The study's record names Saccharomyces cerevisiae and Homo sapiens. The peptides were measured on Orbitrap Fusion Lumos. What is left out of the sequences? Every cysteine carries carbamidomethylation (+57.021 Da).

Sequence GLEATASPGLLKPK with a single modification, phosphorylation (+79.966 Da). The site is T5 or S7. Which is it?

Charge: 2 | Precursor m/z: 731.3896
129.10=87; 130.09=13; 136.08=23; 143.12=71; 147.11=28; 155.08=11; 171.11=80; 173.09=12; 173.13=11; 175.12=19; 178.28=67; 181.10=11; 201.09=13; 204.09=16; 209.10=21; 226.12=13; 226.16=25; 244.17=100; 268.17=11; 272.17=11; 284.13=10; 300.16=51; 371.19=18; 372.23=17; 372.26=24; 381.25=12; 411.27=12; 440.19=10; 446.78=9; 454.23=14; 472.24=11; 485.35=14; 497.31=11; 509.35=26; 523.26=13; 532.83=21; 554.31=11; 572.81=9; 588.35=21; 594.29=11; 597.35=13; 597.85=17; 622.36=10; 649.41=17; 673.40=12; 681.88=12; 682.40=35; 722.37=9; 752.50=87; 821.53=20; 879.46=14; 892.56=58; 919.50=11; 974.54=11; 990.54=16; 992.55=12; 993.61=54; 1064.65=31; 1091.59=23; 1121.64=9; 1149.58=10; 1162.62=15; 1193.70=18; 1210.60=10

When tested against b5+ at 472.24, y8+ at 919.50 and y9+ at 990.54, the placement at S7 holds and the placement at T5 does not. The modification is located at S7, i.e. GLEATAS(+79.97)PGLLKPK.

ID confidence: 99%
Matched peaks:
147.11 → y1+
244.17 → y2+
372.26 → y3+
485.35 → y4+
752.50 → y7+
919.50 → y8+
990.54 → y9+
1091.59 → y10+
1162.62 → y11+
171.11 → b2+
300.16 → b3+
371.19 → b4+
472.24 → b5+
129.10 → y1-H2O+
130.09 → y1-NH3+
226.16 → y2-H2O+
821.53 → y8-H3PO4+
411.27 → y8-H3PO4++
892.56 → y9-H3PO4+
446.78 → y9-H3PO4++
993.61 → y10-H3PO4+
497.31 → y10-H3PO4++
1064.65 → y11-H3PO4+
532.83 → y11-H3PO4++
572.81 → y11-H2O++
1193.70 → y12-H3PO4+
597.35 → y12-H3PO4++
454.23 → b5-H2O+
879.46 → b10-H3PO4+
992.55 → b11-H3PO4+
143.12 → a2+
682.40 → prec-H3PO4++
155.08 → internal PG
173.09 → internal AT
201.09 → internal EA
268.17 → internal PGL
381.25 → internal PGLL
509.35 → internal PGLLK
597.85 → y12-H3PO4++ M+1